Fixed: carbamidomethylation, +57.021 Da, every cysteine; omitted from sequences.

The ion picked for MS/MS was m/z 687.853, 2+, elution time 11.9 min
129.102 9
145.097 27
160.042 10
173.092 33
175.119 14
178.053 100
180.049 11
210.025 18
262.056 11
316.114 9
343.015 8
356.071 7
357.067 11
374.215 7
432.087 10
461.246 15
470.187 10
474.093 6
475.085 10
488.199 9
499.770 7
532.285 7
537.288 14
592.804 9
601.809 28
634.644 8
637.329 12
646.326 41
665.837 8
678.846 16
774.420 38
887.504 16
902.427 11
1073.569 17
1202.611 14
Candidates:
- TAEGELKNASAQR - very strong
Calculated mass: 1373.6899 Da
Measured neutral mass: 1373.691 Da
Residues the ladder does not order: G4-E5, A11-Q12
Annotation:
129.102 9 n/a
145.097 27 a2+
160.042 10 n/a
173.092 33 b2+
175.119 14 y1+
178.053 100 n/a
180.049 11 n/a
210.025 18 n/a
262.056 11 n/a
316.114 9 internal-EGE
343.015 8 n/a
356.071 7 n/a
357.067 11 n/a
374.215 7 y3+
432.087 10 n/a
461.246 15 y4+
470.187 10 b5-H2O+
474.093 6 n/a
475.085 10 n/a
488.199 9 b5+
499.770 7 y9-H2O++
532.285 7 y5+
537.288 14 y10++
592.804 9 y11-H2O++
601.809 28 y11++
634.644 8 n/a
637.329 12 y12++
646.326 41 y6+
665.837 8 n/a
678.846 16 parent-H2O++
774.420 38 y7+
887.504 16 y8+
902.427 11 n/a
1073.569 17 y10+
1202.611 14 y11+

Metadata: The proteins had been digested by trypsin. Instrument | Orbitrap Astral.